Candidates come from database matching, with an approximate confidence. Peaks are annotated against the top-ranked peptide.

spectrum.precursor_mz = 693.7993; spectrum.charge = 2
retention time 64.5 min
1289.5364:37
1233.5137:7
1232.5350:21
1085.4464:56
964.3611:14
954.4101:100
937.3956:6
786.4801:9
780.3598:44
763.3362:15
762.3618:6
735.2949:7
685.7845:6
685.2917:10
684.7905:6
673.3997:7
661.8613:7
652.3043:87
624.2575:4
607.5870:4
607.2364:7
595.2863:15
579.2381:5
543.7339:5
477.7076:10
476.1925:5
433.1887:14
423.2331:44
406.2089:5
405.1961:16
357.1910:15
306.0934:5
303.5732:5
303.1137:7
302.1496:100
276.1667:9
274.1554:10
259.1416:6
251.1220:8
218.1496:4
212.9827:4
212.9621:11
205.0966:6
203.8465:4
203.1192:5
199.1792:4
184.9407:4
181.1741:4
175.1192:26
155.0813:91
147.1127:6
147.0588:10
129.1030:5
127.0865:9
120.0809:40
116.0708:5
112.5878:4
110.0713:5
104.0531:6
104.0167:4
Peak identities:
- 175.1192: y1 +R
- 276.1667: y2 +T
- 423.2331: y3 +F
- 595.2863: y5 +GD
- 652.3043: y6 +G
- 780.3598: y7 +Q
- 954.4101: y8 +C[Propionamide]
- 477.7076: y8++
- 1085.4464: y9 +M
- 1289.5364: y11 +GF
- 155.0813: b2 +PG
- 302.1496: b3 +F
- 433.1887: b4 +M
- 607.2364: b5 +C[Propionamide]
- 735.2949: b6 +Q
- 964.3611: b9 +GGD
- 259.1416: y2-NH3
- 406.2089: y3-NH3
- 762.3618: y7-H2O
- 763.3362: y7-NH3
- 127.0865: a2
- 274.1554: a3
- 405.1961: a4
- 579.2381: a5
- 684.7905: precursor-H2O++
- 685.2917: precursor-NH3++
- 205.0966: int(GF)
- 303.1137: int(C[Propionamide]Q)
- 306.0934: int(MC[Propionamide])
- 104.0531: imm. M
- 120.0809: imm. F
Leading candidate: PGFMC[Propionamide]QGGDFTR
Confidence in the match: 99%
Monoisotopic mass: 1385.5856 Da
Precursor error: -1.1 ppm
Explained intensity: 81%
Bond coverage: 10 of 11
Measured neutral mass: 1385.584 Da
Specificity: one end was not made by the enzyme
Order not shown by the fragments: G8-D9

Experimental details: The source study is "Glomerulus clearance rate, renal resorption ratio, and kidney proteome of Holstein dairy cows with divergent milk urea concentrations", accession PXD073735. The specimen is from Bos taurus. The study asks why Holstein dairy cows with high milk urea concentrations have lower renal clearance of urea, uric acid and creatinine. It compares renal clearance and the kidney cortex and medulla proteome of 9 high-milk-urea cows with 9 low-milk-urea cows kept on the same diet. Proteolysis: trypsin. Instrument for these spectra: Q Exactive HF.